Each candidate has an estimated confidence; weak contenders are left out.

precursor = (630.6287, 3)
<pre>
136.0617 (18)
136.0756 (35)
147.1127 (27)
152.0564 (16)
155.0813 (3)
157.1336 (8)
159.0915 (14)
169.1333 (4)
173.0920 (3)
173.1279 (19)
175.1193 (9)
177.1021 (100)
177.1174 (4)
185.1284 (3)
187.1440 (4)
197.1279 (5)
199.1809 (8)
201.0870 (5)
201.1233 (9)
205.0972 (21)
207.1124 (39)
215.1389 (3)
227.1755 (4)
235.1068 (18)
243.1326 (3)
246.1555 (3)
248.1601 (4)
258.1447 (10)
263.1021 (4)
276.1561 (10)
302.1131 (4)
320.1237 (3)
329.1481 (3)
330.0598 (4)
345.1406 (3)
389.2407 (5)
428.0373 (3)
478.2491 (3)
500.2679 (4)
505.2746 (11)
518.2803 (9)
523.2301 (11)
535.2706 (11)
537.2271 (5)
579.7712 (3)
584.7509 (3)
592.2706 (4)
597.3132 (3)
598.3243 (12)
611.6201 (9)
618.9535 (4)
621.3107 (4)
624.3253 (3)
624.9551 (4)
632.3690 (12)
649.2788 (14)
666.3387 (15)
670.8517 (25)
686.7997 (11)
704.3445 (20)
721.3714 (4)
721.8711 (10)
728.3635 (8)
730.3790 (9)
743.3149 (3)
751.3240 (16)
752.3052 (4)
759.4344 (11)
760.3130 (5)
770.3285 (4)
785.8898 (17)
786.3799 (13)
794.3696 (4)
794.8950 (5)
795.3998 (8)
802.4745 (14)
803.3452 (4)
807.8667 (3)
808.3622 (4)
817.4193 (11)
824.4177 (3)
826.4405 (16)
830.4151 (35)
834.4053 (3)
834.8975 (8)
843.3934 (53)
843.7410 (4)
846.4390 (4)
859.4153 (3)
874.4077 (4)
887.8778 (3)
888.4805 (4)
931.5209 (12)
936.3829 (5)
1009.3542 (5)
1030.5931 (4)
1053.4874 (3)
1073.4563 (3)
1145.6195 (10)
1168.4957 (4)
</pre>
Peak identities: 147.11 is y1 +K, 276.16 is y2 +E, 389.24 is y3 +L, 518.28 is y4 +E, 704.34 is y6 +AD, 817.42 is y7 +L, 621.31 is y10^2 +RMH, 670.85 is y11^2 +V, 728.36 is y12^2 +D, 785.89 is y13^2 +D, 843.39 is y14^2 +D, 611.62 is y15^3 +F, 205.10 is b2 +GF, 320.12 is b3 +D, 936.38 is b8, 1073.46 is b9 +H, 537.23 is b9^2, 686.80 is b12^2 +LAD, 751.32 is b13^2 +E, 807.87 is b14^2 +L, 258.14 is y2-H2O, 500.27 is y4-H2O, 302.11 is b3-H2O, 177.10 is a2, 624.96 is precursor-NH3^3, 808.36 is b14^2 M+1
ID: GFDDDVRMHLADELEK [almost certain, 99%]
Modifications: none
Calculated mass: 1888.8625 Da
Matched intensity: 40%
Cleavages seen: 13 of 15
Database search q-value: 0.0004
Taxon: Caulobacter vibrioides
Measured neutral mass: 1888.864 Da
Order not fixed by the main ion series: R7-M8, A11-D12

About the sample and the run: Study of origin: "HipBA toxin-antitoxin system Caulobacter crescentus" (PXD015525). Species: Caulobacter vibrioides NA1000. Experimental condition: strain: NA1000; material: cells; genotype: wild type; time: exponential phase; medium: PYE; extract: SCX fraction, IMAC phosphopeptide enrichment. The proteins were cleaved with trypsin. Instrument and fragmentation method: Q Exactive, HCD.